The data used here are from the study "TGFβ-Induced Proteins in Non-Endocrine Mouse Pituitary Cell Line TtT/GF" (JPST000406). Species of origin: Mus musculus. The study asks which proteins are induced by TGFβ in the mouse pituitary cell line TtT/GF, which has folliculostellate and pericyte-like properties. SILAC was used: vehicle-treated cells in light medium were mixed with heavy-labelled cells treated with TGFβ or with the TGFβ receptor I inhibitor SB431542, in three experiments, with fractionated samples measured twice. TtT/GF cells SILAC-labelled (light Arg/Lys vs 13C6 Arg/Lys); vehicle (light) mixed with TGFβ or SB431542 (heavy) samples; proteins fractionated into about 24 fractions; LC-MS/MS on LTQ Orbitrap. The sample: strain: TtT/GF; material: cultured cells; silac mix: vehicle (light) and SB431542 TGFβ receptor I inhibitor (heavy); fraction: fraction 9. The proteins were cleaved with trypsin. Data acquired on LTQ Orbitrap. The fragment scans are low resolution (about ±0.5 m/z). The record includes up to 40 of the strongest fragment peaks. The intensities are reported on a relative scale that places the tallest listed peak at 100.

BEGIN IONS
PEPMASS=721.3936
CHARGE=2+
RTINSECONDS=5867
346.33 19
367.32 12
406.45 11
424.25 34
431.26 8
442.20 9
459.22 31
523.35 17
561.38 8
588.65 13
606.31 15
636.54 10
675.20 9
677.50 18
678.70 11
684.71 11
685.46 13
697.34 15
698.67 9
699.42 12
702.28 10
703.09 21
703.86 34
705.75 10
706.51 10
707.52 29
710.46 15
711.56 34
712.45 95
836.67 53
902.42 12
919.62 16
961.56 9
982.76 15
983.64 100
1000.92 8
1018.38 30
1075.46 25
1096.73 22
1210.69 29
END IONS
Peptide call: C(cam)ANLFEALVGTLK(+6) (confidence 0.99)
Modifications: carbamidomethylation on C1 and a heavy SILAC label on K13 | Intensity explained: 66% | Protein: Costars family protein ABRACL (Abracl, Q4KML4) | Protein's organism: Mus musculus | Measured neutral mass: 1440.773 Da | Residues whose order the peaks leave open: C1-A2, T11-K13
Marked peaks: {"b(3)": 346.33, "y(3)": 367.32, "y(4)": 424.25, "a(4)": 431.26, "b(4)-NH3": 442.20, "b(4)": 459.22, "y(5)": 523.35, "b(5)": 606.31, "y(6)": 636.54, "y(7)": 707.52, "p-H2O 2+": 712.45, "y(8)": 836.67, "b(8)-NH3": 902.42, "b(8)": 919.62, "y(9)": 983.64, "b(9)": 1018.38, "b(10)": 1075.46, "y(10)": 1096.73, "y(11)": 1210.69}